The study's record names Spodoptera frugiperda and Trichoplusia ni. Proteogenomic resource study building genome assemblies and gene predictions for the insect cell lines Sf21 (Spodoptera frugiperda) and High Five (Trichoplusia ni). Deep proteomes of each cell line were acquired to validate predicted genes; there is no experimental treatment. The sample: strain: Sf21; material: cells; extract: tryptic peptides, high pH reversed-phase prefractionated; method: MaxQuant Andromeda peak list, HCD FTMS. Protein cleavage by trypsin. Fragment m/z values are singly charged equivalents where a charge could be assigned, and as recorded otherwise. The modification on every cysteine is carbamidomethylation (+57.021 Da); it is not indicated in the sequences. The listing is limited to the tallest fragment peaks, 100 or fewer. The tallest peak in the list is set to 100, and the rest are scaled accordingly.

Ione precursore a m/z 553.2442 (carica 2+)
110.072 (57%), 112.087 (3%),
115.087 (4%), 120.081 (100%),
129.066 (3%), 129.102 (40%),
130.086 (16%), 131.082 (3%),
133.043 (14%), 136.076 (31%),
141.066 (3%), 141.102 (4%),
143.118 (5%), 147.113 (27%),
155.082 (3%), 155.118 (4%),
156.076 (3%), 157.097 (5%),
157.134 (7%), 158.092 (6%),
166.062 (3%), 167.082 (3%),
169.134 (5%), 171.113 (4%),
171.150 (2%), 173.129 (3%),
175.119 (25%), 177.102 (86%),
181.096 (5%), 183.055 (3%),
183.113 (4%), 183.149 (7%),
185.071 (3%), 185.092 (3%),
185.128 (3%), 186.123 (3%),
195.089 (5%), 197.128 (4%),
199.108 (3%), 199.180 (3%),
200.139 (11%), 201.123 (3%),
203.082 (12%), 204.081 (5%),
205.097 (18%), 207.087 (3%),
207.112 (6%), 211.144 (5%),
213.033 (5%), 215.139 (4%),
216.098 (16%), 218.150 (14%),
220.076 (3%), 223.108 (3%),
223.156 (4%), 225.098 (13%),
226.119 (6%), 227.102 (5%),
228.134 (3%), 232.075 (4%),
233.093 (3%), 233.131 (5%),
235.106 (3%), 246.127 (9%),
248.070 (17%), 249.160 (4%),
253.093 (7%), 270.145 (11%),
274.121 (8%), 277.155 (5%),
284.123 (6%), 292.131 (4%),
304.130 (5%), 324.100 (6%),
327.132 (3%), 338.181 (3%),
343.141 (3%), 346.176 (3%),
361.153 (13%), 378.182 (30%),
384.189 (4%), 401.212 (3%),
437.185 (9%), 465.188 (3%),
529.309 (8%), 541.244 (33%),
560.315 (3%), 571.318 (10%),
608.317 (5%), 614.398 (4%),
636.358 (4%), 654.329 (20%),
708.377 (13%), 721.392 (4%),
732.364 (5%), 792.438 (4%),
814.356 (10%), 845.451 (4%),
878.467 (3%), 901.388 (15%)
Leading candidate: GFSCLYCAK [99%]
Mods: only the fixed ones; Calculated monoisotopic mass: 1104.4732 Da; Mass error: +0.6 ppm; Share of listed intensity explained: 57%; Bonds covered: 7 of 8; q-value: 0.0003
Peaks accounted for: 147.113 y1 | 218.150 y2 | 378.182 y3 | 541.244 y4 | 654.329 y5 | 814.356 y6 | 901.388 y7 | 205.097 b2 | 292.131 b3 | 129.102 y1-H2O | 130.086 y1-NH3 | 200.139 y2-H2O | 201.123 y2-NH3 | 361.153 y3-NH3 | 274.121 b3-H2O | 177.102 a2 | 204.081 int(CA-CO) | 207.112 int(FS-CO) | 220.076 int(SC-CO) | 232.075 int(CA) | 235.106 int(FS) | 248.070 int(SC) | 249.160 int(LY-CO) | 277.155 int(LY) | 324.100 int(YC) | 437.185 int(CLY) | 120.081 Imm-F | 133.043 Imm-C(cam) | 136.076 Imm-Y